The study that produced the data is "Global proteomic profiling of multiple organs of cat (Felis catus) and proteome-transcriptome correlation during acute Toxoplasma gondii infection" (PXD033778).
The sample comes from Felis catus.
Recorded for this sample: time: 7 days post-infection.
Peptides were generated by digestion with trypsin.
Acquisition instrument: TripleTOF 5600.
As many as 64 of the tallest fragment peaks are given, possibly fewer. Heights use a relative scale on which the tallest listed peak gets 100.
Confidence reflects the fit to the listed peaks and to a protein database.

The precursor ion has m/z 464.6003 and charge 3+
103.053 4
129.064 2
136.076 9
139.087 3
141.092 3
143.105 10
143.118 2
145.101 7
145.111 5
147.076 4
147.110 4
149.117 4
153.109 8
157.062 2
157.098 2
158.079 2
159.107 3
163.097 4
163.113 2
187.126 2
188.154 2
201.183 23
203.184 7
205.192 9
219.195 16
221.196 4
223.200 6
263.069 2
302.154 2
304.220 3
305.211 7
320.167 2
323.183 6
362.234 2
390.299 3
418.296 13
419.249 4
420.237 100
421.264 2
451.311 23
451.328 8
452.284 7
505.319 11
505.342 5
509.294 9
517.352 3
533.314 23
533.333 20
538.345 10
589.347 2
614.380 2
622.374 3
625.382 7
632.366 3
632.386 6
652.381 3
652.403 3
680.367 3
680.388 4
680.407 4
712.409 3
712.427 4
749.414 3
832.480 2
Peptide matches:
#1 (+304.21)-DLFSSSK(+304.21) (99%)
Modified residues: an iTRAQ 8-plex tag on the N-terminus and an iTRAQ 8-plex tag on K7
Monoisotopic mass: 1390.7918 Da
Precursor mass error: -9.1 ppm
Intensity explained: 41%
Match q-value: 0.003
Source protein: Serpin domain-containing protein (SERPINB1, A0ABI7ZJH1)
Location: 371-377
Measured neutral mass: 1390.779 Da
Order taken from the database: none
Peak assignments: {"305.211": "cleaved tag", "420.237": "b1", "451.311": "y1", "505.319": "a2", "533.333": "b2", "538.345": "y2", "625.382": "y3", "652.403": "a3", "680.388": "b3", "712.409": "y4", "749.414": "b4-18"}